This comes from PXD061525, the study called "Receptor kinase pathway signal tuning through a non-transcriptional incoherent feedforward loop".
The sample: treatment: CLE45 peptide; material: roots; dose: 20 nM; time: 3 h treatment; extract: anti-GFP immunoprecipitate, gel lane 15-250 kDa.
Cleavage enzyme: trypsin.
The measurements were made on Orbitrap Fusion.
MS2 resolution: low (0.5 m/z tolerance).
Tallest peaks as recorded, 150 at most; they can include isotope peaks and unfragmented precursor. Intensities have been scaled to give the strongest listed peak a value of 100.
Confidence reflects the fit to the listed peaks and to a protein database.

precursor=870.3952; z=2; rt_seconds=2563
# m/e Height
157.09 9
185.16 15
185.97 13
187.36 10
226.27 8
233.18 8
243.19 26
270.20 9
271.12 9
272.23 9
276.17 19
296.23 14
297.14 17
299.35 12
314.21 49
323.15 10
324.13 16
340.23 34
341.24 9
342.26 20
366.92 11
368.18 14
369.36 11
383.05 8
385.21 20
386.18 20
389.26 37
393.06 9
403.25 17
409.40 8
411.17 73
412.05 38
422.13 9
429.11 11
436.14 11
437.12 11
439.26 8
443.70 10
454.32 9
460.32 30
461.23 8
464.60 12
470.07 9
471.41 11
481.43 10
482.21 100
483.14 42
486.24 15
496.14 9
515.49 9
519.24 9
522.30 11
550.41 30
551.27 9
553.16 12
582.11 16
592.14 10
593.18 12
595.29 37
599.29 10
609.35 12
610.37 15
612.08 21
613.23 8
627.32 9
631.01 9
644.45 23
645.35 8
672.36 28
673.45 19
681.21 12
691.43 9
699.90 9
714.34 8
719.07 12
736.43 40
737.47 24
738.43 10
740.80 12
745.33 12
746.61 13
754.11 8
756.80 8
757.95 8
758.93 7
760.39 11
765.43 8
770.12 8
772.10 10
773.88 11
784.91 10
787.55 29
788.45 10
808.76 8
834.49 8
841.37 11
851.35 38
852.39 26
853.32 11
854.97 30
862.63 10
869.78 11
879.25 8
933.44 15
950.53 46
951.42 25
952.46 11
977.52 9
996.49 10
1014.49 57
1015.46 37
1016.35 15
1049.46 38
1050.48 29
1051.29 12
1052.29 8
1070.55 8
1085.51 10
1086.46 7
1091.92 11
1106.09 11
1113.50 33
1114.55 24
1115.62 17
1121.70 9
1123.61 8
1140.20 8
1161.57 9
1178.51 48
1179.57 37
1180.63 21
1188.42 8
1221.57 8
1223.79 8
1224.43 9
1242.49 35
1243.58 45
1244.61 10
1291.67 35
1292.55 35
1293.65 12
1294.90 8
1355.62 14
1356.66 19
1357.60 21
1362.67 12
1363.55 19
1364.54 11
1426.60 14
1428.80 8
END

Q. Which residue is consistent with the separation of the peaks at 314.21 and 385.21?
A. Gap: 71.00 | Match: alanine (A) | Residue mass: 71.04

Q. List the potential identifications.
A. ANQALEVYDWM[+15.9949]NNR (confidence 99%)

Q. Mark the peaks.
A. 296.23 [b_3-H2O], 297.14 [b_3-NH3], 314.21 [b_3], 368.18 [b_4-NH3], 385.21 [b_4], 403.25 [y_3], 481.43 [b_5-NH3], 550.41 [y_4], 551.27 [y_4 iso1], 599.29 [a_6], 609.35 [b_6-H2O], 610.37 [b_6-NH3], 627.32 [b_6], 736.43 [y_5], 737.47 [y_5 iso1], 834.49 [y_6-NH3], 851.35 [y_6], 852.39 [y_6 iso1], 1014.49 [y_7], 1015.46 [y_7 iso1], 1113.50 [y_8], 1114.55 [y_8 iso1], 1242.49 [y_9], 1355.62 [y_10], 1426.60 [y_11]

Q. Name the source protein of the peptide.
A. Pentatricopeptide repeat-containing protein At1g02150 (At1g02150, Q8LPS6), residues 115 to 128; the same sequence is also encoded elsewhere (other genes: 2).

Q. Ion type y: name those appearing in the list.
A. y3, y4, y5, y6, y7, y8, y9, y10 and y11.

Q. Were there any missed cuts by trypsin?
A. There are none.